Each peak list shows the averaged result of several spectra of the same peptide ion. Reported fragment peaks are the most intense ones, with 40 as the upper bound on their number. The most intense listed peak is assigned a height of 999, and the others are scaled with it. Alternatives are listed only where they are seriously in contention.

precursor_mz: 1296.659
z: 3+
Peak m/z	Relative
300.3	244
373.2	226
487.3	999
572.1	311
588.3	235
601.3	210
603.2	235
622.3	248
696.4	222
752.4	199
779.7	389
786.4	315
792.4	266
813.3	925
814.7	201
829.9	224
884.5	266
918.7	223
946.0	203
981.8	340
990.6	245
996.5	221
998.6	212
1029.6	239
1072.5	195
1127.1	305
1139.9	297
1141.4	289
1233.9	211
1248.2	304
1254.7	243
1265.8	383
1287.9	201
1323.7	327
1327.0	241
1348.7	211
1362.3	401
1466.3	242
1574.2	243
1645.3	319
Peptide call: SALGTLNEQDLLALNNALSKPVSTNPENVAPQTPEQN (confidence 0.60) or another sequence or form (confidence 0.40)
Peak assignments:
487.3: y4
588.3: y5
813.3: y7
884.5: y8
1323.7: y12
786.4: b8
1029.6: b10
572.1: b11^2
373.2: y3-NH3

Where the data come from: The analysed material came from Escherichia coli. Frag. method: HCD. Fragments were measured at unit resolution, so match them within 0.5 m/z.